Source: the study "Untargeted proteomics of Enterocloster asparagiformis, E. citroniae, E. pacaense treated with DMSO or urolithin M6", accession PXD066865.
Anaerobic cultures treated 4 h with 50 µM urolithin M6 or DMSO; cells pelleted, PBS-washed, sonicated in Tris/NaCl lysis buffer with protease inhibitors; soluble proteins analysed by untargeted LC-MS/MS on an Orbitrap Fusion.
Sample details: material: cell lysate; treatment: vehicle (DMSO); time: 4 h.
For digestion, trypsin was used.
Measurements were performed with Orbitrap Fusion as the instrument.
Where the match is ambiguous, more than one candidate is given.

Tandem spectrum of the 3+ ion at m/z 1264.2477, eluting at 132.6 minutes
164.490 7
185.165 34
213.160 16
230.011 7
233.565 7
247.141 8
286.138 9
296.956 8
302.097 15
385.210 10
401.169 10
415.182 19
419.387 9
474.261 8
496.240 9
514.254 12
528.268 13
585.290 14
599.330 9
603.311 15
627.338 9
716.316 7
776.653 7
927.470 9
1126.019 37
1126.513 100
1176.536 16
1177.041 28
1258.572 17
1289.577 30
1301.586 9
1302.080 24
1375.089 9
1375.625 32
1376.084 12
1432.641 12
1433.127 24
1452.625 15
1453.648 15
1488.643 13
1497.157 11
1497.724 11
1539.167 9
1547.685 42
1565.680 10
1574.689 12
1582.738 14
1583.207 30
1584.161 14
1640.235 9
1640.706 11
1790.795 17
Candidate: VIGDELATQDFSYTPSDEEKLYYGGFFDENNVK
Certainty: 0.90
PTMs: none; Theoretical neutral mass: 3789.7210 Da; Mass error: +0.1 ppm; Bond coverage: 13 of 32; Taxon: [Clostridium] asparagiforme; Stretches of unproven order: V1-I2, G3-D4, A7-Q9, D10-F11, S12-Y13, P15-L21, G24-D28, N30-K33
Matched peaks: {"1126.513": "y10", "1126.019": "y19^2", "185.165": "a2", "1289.577": "y11", "1177.041": "y20^2 M+1", "1302.080": "y22^2 M+1", "415.182": "IGDE internal", "1258.572": "parent-17^3", "1176.536": "y20^2", "213.160": "b2", "302.097": "GDE internal", "603.311": "y5", "1452.625": "y12", "585.290": "y5-18", "1432.641": "y24^2", "514.254": "b5", "385.210": "b4", "401.169": "TPSD internal", "1301.586": "y22^2", "627.338": "b6", "286.138": "IGD internal", "927.470": "b9", "496.240": "b5-18", "474.261": "y4"}